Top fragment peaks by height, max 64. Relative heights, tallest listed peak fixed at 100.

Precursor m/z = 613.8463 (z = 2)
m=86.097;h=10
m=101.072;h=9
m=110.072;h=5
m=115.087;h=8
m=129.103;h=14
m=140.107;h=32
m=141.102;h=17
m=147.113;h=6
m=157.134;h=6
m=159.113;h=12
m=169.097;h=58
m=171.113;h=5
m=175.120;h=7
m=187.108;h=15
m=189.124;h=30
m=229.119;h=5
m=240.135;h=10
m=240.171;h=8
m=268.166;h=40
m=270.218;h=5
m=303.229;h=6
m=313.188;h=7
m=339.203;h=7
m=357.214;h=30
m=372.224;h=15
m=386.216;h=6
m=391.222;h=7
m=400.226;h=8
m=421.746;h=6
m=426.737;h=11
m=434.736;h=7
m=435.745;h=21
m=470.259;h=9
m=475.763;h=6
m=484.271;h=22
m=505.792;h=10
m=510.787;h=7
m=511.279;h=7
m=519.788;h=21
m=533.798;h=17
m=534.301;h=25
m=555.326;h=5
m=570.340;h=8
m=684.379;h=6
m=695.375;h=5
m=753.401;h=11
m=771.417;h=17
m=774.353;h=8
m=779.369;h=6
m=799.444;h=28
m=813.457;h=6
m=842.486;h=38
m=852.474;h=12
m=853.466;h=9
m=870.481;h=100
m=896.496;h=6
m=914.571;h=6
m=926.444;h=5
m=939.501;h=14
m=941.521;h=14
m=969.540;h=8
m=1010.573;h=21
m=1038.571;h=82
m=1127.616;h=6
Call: VSVQRTQAPAVA
Confidence: 99%
Molecular formula: C52H91N17O17; Theoretical neutral mass: 1225.6779 Da; Mass error: +0.1 ppm; Explained intensity: 66%; Protein: Small ribosomal subunit protein uS5 (RPS2, P15880); Position in protein: 280-291; Species: Homo sapiens; Neutral mass: 1225.678 Da; Termini: one end was not made by the enzyme; Order not fixed by the main ion series: T6-Q7, V11-A12
Peaks accounted for:
m=86.097;h=10 <unassigned>
m=101.072;h=9 <Imm-Q>
m=110.072;h=5 <unassigned>
m=115.087;h=8 <unassigned>
m=129.103;h=14 <unassigned>
m=140.107;h=32 <unassigned>
m=141.102;h=17 <unassigned>
m=147.113;h=6 <unassigned>
m=157.134;h=6 <unassigned>
m=159.113;h=12 <a2>
m=169.097;h=58 <b2-H2O>
m=171.113;h=5 <y2-H2O>
m=175.120;h=7 <unassigned>
m=187.108;h=15 <b2>
m=189.124;h=30 <y2>
m=229.119;h=5 <unassigned>
m=240.135;h=10 <internal APA>
m=240.171;h=8 <unassigned>
m=268.166;h=40 <b3-H2O>
m=270.218;h=5 <unassigned>
m=303.229;h=6 <unassigned>
m=313.188;h=7 <unassigned>
m=339.203;h=7 <y4-H2O>
m=357.214;h=30 <y4>
m=372.224;h=15 <unassigned>
m=386.216;h=6 <internal QRT>
m=391.222;h=7 <b7-H2O++>
m=400.226;h=8 <b7++>
m=421.746;h=6 <unassigned>
m=426.737;h=11 <b8-H2O++>
m=434.736;h=7 <unassigned>
m=435.745;h=21 <b8++>
m=470.259;h=9 <unassigned>
m=475.763;h=6 <b9-NH3++>
m=484.271;h=22 <b9++>
m=505.792;h=10 <unassigned>
m=510.787;h=7 <b10-H2O++>
m=511.279;h=7 <b10-NH3++>
m=519.788;h=21 <b10++>
m=533.798;h=17 <unassigned>
m=534.301;h=25 <unassigned>
m=555.326;h=5 <unassigned>
m=570.340;h=8 <b5>
m=684.379;h=6 <unassigned>
m=695.375;h=5 <unassigned>
m=753.401;h=11 <unassigned>
m=771.417;h=17 <unassigned>
m=774.353;h=8 <unassigned>
m=779.369;h=6 <unassigned>
m=799.444;h=28 <b7>
m=813.457;h=6 <y8>
m=842.486;h=38 <a8>
m=852.474;h=12 <b8-H2O>
m=853.466;h=9 <unassigned>
m=870.481;h=100 <b8>
m=896.496;h=6 <unassigned>
m=914.571;h=6 <unassigned>
m=926.444;h=5 <unassigned>
m=939.501;h=14 <unassigned>
m=941.521;h=14 <y9>
m=969.540;h=8 <unassigned>
m=1010.573;h=21 <a10>
m=1038.571;h=82 <b10>
m=1127.616;h=6 <y11>

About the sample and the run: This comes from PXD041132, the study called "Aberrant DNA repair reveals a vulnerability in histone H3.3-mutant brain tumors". Sample source (organism): Homo sapiens. Conditions of this sample: strain: U2OS; material: cells (histone gel bands from total extract). The proteins underwent trypsin digestion. The instrument was Q Exactive HF, and the fragmentation method was HCD.